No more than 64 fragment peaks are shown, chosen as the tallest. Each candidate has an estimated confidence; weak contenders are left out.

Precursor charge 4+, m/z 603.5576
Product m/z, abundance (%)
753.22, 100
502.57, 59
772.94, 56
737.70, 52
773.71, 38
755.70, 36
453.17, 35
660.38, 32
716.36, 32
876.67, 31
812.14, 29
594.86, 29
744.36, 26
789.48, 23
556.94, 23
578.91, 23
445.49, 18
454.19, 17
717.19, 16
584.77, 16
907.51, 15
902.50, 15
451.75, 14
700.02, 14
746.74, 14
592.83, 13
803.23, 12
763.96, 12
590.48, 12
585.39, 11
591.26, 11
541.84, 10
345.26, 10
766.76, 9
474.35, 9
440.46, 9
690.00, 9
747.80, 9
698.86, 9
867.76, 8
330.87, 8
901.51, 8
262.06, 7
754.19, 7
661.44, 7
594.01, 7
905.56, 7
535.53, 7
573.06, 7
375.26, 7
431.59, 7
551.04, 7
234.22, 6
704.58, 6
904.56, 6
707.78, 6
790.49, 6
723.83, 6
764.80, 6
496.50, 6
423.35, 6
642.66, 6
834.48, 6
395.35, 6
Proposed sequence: NSLKDGEYPTKYLLEWETPK
Assignment confidence: very strong, 99%
Mods: none; Intensity explained: 55%; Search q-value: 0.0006
Peak labels: y3 = 345.26; y4 = 474.35; y5 = 660.38; y5^2+ = 330.87; y6 = 789.48; y6^2+ = 395.35; y7 = 902.50; y7^2+ = 451.75; y11^2+ = 704.58; y12^2+ = 753.22; y12^3+ = 502.57; y13^2+ = 834.48; y13^3+ = 556.94; y17^3+ = 700.02; y18^3+ = 737.70; y19^3+ = 766.76; b7 = 744.36; b8 = 907.51; b12^2+ = 698.86; b14^2+ = 812.14; b15^2+ = 876.67; a7 = 716.36; b12-18^2+ or b17^3+ = 690.00; b13^2+ or b19^3+ = 755.70; y5 isotope = 661.44; y6 isotope = 790.49

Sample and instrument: The sample analysed here came from Magallana gigas. Experimental condition: material: gill mitochondria. The protease used was trypsin. Fragmentation used: CID. Fragment masses are of low resolution, good to about 0.5 m/z.